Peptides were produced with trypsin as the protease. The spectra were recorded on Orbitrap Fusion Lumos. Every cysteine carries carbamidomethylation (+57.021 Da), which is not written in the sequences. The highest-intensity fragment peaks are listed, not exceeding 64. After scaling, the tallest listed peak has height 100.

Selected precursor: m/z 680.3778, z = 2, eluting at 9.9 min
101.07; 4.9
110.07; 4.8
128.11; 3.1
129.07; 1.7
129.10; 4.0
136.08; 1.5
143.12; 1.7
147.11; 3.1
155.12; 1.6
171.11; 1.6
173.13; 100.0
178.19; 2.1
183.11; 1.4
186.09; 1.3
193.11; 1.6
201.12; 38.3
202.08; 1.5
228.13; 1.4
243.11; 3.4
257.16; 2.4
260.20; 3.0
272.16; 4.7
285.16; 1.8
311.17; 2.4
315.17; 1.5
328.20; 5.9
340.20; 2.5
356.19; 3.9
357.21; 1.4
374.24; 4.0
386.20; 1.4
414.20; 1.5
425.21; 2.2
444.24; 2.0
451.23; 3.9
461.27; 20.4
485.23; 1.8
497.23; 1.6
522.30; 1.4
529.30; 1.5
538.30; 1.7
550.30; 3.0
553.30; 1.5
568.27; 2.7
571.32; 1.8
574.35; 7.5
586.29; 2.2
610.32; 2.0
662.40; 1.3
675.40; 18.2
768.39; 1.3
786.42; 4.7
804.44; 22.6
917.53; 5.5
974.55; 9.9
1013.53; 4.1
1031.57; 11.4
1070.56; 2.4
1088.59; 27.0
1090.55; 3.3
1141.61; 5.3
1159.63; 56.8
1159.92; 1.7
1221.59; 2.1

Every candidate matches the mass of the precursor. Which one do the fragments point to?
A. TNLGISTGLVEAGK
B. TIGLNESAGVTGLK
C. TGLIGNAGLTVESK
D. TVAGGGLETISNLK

D, which is TVAGGGLETISNLK. b and y ions with a match: 4 for A, 5 for B, 4 for C and 15 for D.

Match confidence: firm, 99%
Ions assigned:
int. AG-28	101.07
int. AG	129.07
y1-18	129.10
int. VA-28	143.12
y1	147.11
int. VA	171.11
a2	173.13
b2-18	183.11
int. AGG	186.09
b2	201.12
int. SN	202.08
int. NL	228.13
int. AGGG	243.11
y2	260.20
b3	272.16
int. VAGG	285.16
b4-18	311.17
int. ISN	315.17
y3-17	357.21
y3	374.24
b5	386.20
b6-18	425.21
y4-17	444.24
y4	461.27
b7-18	538.30
y12-18(2+)	571.32
y5	574.35
y6	675.40
b9-18	768.39
y7	804.44
y8	917.53
y9	974.55
y10	1031.57
y11	1088.59
y12	1159.63